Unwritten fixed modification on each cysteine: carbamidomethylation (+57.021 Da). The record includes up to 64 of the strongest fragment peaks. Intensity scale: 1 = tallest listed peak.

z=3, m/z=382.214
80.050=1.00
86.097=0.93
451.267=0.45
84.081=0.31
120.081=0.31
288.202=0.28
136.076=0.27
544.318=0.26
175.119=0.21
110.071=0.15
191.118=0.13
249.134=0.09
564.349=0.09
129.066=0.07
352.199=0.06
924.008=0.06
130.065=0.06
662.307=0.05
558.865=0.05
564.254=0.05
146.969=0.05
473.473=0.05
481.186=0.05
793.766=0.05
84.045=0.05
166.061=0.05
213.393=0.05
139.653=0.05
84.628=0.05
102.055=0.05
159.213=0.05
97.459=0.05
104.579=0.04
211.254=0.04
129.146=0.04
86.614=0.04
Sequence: KHWELYIR
Posterior probability: 98%
Mods: none | Monoisotopic mass: 1143.6189 Da | Intensity explained: 52% | Protein match: Putative FAD/NAD(P)-binding oxidoreductase (NVIE_007970, A0A060HP89) | Location: 67-74 | Species: Nitrososphaera viennensis | Precursor neutral mass: 1143.620 Da | Residues whose order the peaks leave open: K1-E4
Explained peaks: 175.12 y1; 288.20 y2; 451.27 y3; 564.35 y4; 249.13 b2-17; 564.25 b4-17; 84.05 imm E-18; 84.08 imm K-17; 86.10 imm L/I; 102.06 imm E; 110.07 imm H; 136.08 imm Y

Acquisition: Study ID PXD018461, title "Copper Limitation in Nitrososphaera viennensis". The biological material was derived from Nitrososphaera viennensis EN76. Conditions of this sample: strain: EN76; material: cells; treatment: copper limitation (TETA chelator); time: 13 days; extract: TRIzol protein extract. Cleaved with trypsin. Which instrument? Q Exactive Plus. Fragments with a clear isotope pattern were recalculated as singly charged ions.